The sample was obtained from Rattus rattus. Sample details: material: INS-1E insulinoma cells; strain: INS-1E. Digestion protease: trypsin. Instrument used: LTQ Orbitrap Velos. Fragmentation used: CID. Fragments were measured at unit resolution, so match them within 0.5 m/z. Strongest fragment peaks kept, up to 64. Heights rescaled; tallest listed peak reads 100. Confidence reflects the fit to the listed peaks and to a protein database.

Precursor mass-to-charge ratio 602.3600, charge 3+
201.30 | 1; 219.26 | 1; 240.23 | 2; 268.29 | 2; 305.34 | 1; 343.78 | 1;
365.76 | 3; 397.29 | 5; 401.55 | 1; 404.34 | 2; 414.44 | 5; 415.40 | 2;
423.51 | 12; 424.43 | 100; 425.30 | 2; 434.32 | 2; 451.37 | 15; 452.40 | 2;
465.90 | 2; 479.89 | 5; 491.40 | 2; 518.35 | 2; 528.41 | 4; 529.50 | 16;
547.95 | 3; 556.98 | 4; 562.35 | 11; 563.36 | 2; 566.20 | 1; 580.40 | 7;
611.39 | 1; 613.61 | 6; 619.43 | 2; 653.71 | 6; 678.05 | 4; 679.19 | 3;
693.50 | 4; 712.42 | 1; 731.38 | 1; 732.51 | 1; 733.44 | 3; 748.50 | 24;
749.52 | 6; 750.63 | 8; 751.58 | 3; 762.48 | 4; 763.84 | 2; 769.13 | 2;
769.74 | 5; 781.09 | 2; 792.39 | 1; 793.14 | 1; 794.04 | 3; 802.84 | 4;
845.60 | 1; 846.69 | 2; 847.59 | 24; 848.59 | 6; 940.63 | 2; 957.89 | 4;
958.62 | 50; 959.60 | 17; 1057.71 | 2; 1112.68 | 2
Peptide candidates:
1. [+304.2054]-VNTEPLPGIEK[+304.2054]: 0.99
Modified residues: an iTRAQ 8-plex tag on the N-terminus and an iTRAQ 8-plex tag on K11
Formula: C67[13C]14H137N19[15N]2O24
Monoisotopic mass: 1804.0556 Da
Matched intensity: 80%
Bond coverage: 8 of 10
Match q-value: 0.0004
Measured neutral mass: 1804.058 Da
Ion assignments: 451.37: y1; 580.40: y2; 693.50: y3; 750.63: y4; 847.59: y5; 424.43: y5++; 1057.71: y7; 529.50: y7++; 404.34: b1; 748.50: b4; 423.51: b5++; 958.62: b6; 479.89: b6++; 528.41: b7++; 1112.68: b8; 556.98: b8++; 613.61: b9++; 678.05: b10++; 434.32: y1-NH3; 562.35: y2-H2O; 414.44: b5-H2O++; 547.95: b8-H2O++; 452.40: y1 M+1; 749.52: b4 M+1; 751.58: y4 M+1; 848.59: y5 M+1; 959.60: b6 M+1